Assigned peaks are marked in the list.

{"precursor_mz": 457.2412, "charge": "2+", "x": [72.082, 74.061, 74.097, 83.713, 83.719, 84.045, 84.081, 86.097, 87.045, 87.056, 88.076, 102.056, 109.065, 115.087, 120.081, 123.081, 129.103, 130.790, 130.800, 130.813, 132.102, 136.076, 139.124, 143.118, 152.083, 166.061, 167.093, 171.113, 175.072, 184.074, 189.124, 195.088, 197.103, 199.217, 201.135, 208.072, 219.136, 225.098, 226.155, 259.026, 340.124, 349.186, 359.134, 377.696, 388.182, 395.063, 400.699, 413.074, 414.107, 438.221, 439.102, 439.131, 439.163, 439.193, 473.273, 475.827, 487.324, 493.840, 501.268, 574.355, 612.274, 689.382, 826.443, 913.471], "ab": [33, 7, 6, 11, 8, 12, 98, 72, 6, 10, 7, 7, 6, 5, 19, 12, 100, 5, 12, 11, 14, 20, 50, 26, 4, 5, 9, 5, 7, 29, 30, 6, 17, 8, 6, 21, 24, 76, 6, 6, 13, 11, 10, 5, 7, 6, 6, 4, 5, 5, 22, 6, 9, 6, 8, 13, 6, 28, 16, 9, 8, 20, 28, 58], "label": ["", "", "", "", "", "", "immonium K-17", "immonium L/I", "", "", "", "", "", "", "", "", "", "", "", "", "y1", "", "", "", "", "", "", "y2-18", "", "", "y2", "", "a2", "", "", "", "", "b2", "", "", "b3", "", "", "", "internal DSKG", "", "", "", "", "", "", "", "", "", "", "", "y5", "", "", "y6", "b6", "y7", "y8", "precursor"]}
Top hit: SHDSKGIGL
Confidence: 0.99
Modifications: none
Formula: C38H64N12O14
Error: +1.5 ppm
Explained intensity: 41%
Protein: Trimethylguanosine synthase (TGS1, Q96RS0)
Position in protein: 74-82
Measured neutral mass: 912.468 Da
Order not shown by the fragments: K5-G6

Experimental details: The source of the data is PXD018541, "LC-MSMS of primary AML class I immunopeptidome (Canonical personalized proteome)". The material is from Homo sapiens. Recorded for this sample: material: leukemic blasts; clinical group: acute myeloid leukemia; extract: MHC class I peptides. No protease was added before measurement. These spectra were measured on Q Exactive HF.